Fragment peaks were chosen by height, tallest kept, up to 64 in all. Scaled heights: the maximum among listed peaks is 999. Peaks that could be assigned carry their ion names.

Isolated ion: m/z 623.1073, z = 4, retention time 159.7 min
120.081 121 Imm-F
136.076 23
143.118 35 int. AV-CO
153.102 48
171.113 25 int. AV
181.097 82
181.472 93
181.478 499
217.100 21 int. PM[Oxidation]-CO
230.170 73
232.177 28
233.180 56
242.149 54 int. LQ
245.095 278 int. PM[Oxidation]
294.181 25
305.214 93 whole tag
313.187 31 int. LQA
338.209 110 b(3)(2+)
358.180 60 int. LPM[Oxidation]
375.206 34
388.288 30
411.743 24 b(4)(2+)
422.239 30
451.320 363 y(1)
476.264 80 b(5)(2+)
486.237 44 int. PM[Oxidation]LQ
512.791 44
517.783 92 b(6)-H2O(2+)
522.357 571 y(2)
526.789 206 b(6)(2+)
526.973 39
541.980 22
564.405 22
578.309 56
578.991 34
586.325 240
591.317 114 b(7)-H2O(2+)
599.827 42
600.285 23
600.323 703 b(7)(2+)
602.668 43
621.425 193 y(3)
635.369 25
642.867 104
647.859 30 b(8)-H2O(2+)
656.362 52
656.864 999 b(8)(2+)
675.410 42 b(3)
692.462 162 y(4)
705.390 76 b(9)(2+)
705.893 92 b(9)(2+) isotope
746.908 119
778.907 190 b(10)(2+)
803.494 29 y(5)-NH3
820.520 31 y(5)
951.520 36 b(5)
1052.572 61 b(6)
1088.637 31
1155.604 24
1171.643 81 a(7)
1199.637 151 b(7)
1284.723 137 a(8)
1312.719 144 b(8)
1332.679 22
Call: [TMTpro]-RVDFETFLPM[Oxidation]LQAVAK[TMTpro]
Match confidence: 99%
Mods: a TMTpro tag on the N-terminus, oxidation on M10 and a TMTpro tag on K16; Chemical formula: C102[13C]14H187N23[15N]4O30S; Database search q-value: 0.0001; Observed mass: 2488.400 Da; Order not shown by the fragments: R1-D3

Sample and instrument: Species listed for the study: Homo sapiens and Mus musculus. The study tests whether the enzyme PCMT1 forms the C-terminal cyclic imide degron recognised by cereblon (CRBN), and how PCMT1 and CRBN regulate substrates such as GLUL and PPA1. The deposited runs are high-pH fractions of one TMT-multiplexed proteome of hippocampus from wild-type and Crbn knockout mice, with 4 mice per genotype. Sample details: run type: fraction series; material: hippocampus; tmt channels: wild type and Crbn knockout mice (4 each); fraction: 14. The proteins had been digested by trypsin. Fragmentation was carried out by HCD, with Orbitrap Eclipse as the instrument.